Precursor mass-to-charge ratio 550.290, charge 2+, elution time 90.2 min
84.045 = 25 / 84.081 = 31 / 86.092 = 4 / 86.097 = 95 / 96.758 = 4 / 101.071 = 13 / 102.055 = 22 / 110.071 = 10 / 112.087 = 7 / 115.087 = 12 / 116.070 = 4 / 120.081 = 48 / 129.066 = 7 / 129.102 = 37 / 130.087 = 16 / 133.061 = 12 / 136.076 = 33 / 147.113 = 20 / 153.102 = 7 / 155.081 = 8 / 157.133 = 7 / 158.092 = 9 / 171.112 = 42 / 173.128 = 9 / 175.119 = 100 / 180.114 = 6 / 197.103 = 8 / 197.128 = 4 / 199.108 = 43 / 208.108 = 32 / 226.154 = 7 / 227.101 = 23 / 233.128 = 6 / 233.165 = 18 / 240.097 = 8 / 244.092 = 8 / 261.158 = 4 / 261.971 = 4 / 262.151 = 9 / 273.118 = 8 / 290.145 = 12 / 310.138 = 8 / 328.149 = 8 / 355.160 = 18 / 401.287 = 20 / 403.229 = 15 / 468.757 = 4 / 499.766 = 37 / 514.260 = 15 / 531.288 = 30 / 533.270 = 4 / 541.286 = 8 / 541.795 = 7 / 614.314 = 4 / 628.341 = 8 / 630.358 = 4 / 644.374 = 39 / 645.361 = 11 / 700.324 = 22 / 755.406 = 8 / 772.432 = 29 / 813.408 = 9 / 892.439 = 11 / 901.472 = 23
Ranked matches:
  TPEQIQLDR 99%
Mods: none
Calculated monoisotopic mass: 1098.5669 Da
Explained intensity: 57%
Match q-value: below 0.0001
Protein match: Uncharacterized protein (TRIADDRAFT_56769, B3RWJ3)
Location: 143-151
Measured neutral mass: 1098.565 Da
Residues the ladder does not order: none
Fragment annotation: 175.119 -> y1, 86.097 -> Imm-L/I, 199.108 -> b2, 171.112 -> a2, 644.374 -> y5, 499.766 -> y8++, 531.288 -> y4, 772.432 -> y6, 84.045 -> Imm-E-H2O, 227.101 -> int. PE, 901.472 -> y7, 102.055 -> Imm-E, 355.160 -> int. PEQ, 403.229 -> y3, 514.260 -> y4-NH3, 101.071 -> Imm-Q, 290.145 -> y2, 158.092 -> y1-NH3, 328.149 -> b3, 541.286 -> precursor-H2O++, 755.406 -> y6-NH3, 310.138 -> b3-H2O, 273.118 -> y2-NH3, 112.087 -> Imm-R-NH3

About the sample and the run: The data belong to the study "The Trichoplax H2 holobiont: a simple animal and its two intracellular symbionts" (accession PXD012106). The sample originates from Trichoplax sp. H2. The digesting enzyme was trypsin. The peptide ions were fragmented by HCD; the mass spectrometer was Q Exactive.